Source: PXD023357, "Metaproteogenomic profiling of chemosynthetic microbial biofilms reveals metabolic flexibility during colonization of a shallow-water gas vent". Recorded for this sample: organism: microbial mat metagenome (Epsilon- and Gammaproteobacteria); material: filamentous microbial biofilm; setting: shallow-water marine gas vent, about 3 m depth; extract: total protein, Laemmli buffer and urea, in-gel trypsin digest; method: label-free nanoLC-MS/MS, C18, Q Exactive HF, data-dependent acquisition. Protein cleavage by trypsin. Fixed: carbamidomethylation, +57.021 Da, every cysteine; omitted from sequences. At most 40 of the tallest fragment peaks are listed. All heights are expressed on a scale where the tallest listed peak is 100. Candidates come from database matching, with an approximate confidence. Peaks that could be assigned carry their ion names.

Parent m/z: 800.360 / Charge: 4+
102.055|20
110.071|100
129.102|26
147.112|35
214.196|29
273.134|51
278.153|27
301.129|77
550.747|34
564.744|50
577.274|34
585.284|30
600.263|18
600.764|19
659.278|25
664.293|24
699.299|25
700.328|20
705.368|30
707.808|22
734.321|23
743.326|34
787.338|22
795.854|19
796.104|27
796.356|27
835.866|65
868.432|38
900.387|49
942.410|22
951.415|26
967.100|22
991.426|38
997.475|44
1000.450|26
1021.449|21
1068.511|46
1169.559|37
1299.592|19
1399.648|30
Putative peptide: unknown